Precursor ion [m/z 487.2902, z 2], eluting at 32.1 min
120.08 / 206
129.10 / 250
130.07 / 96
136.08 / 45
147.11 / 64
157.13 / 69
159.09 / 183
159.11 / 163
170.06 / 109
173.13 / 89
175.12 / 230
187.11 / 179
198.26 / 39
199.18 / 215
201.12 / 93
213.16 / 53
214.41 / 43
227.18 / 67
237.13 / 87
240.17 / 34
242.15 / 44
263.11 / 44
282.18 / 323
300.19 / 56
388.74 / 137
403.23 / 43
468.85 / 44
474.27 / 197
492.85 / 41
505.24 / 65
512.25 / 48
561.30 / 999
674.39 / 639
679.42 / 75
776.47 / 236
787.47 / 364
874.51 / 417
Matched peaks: y1 at 175.12, y3 at 403.23, y4 at 474.27, y5 at 561.30, y6 at 674.39, y7 at 787.47, y8 at 874.51, b2 at 187.11, b3 at 300.19, b3-H2O at 282.18, a2 at 159.11, int. SL-CO at 173.13, int. LL-CO at 199.18, int. SL at 201.12, int. LL at 227.18
Rank 1: VSLLSALDR, probability 99%
PTMs: none
Formula: C42H76N12O14
Calculated mass: 972.5604 Da
Precursor error: +5.6 ppm
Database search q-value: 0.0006
Observed mass: 972.566 Da

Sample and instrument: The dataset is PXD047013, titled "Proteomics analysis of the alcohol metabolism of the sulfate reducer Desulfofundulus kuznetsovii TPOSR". The sample derives from Desulfofundulus sp. TPOSR. Sample conditions: strain: TPOSR (DSM 110707); genome: GCF_011393055.1; material: cells; treatment: lactate (20 mM) as electron donor; time: mid-exponential phase. The peptides come from proteins digested with trypsin. The spectra come from Orbitrap Exploris 480, and fragmentation was by HCD.